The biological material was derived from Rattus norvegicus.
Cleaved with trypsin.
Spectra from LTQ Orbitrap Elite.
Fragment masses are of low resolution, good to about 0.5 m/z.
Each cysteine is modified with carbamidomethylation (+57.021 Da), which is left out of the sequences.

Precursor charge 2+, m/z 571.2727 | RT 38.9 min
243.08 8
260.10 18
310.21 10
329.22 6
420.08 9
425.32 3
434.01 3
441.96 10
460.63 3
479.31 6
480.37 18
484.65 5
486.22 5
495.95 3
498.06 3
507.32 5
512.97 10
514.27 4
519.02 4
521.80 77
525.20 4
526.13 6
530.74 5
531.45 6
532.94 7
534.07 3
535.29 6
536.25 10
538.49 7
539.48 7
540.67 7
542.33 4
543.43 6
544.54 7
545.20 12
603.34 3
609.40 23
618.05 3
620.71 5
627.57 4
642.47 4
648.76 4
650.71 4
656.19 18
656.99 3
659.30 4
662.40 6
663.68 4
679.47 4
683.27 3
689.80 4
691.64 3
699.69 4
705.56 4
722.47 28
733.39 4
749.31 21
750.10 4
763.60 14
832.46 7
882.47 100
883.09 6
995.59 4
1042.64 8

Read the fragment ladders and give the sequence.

Converting the precursor at m/z 571.2727 (2+) to neutral mass gives 1140.531 Da.

y ladder from the C-terminus, baseline water + proton = 19.018:
y2 310.21: +291.19 = perhaps C(+57.02) + M, or K/Q + Y (order unknown)
y4 480.37: +170.16 = perhaps A + V, or G + L/I (order unknown)
y5 609.40: +129.03 = E
y6 722.47: +113.07 = L/I
y7 882.47: +160.00 = C(+57.02)
y8 1042.64: +160.17 = C(+57.02)
Spacing between the final y ion and MH+: 98.90 = V

In the b series, reading runs from the N-terminus and begins at a proton (1.007):
b2 260.10: +259.09 = perhaps C(+57.02) + V, or K/Q + M (order unknown)
b3 420.08: +159.98 = C(+57.02)
b5 662.40: +242.32 = perhaps E + L/I, or K/Q + N (order unknown)
b7 832.46: +170.06 = perhaps A + V, or G + L/I (order unknown)
b8 995.59: +163.13 = Y
Subtract the last b ion from the whole peptide (MH+, less water): 127.94 = K/Q

Putting the steps together: VCCLE<gap 170.06>Y(K/Q). This is not a full sequence. L is written for L/I.

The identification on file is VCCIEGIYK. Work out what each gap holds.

Gap 170.06 -> GI (170.106)
Calculated mass 1140.531 Da; observed 1140.531 Da.

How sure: 0.99
Interpreted peaks: 310.21 y2 +YK, 480.37 y4 +GI, 609.40 y5 +E, 722.47 y6 +I, 882.47 y7 +C, 441.96 y7 2+, 1042.64 y8 +C, 521.80 y8 2+, 260.10 b2 +VC, 420.08 b3 +C, 662.40 b5 +IE, 832.46 b7 +GI, 995.59 b8 +Y, 512.97 y8-H2O 2+